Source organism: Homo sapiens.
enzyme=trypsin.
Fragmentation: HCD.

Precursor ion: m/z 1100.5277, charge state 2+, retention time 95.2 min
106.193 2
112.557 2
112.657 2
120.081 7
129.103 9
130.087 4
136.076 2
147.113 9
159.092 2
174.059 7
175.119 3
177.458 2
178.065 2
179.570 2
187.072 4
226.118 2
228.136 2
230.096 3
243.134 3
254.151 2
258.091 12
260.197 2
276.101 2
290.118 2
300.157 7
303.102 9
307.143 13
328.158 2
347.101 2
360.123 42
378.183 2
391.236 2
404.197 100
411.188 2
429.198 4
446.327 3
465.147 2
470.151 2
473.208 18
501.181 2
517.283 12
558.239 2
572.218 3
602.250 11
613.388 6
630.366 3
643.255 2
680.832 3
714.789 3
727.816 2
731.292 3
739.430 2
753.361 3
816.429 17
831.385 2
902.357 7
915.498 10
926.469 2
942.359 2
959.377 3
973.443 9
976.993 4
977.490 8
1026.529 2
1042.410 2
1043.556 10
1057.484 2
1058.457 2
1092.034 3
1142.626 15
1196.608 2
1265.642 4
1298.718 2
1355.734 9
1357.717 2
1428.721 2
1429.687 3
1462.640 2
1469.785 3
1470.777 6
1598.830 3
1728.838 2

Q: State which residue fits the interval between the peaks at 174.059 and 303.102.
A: Here the gap is 129.043, a match for glutamate (E) with its residue mass of 129.043.

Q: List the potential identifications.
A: [Acetyl]-MEGLEENGGVVQVGELLPC[Carbamidomethyl]K (high)

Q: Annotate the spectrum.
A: 129.103 = y1-H2O | 130.087 = y1-NH3 | 147.113 = y1 | 174.059 = b1 | 187.072 = int. EG | 228.136 = int. VQ | 230.096 = int. PC[Carbamidomethyl]-CO | 243.134 = int. LE | 258.091 = int. PC[Carbamidomethyl] | 290.118 = y2-NH3 | 300.157 = int. EGL | 303.102 = b2 | 307.143 = y2 | 360.123 = b3 | 404.197 = y3 | 429.198 = int. EGLE | 473.208 = b4 | 517.283 = y4 | 602.250 = b5 | 630.366 = y5 | 731.292 = b6 | 816.429 = y7 | 902.357 = b8 | 915.498 = y8 | 942.359 = b9-NH3 | 959.377 = b9 | 1026.529 = y9-NH3 | 1043.556 = y9 | 1058.457 = b10 | 1092.034 = prec-NH3++ | 1142.626 = y10 | 1298.718 = y12 | 1355.734 = y13 | 1469.785 = y14 | 1598.830 = y15

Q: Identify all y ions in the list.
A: y1, y2, y3, y4, y5, y7, y8, y9, y10, y12, y13, y14 and y15.

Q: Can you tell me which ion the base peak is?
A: m/z 404.197 is due to y3, that is, the last 3 residues (PCK), charge 1+.

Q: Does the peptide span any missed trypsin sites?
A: The peptide contains none.

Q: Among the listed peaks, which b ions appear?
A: b1, b2, b3, b4, b5, b6, b8, b9 and b10.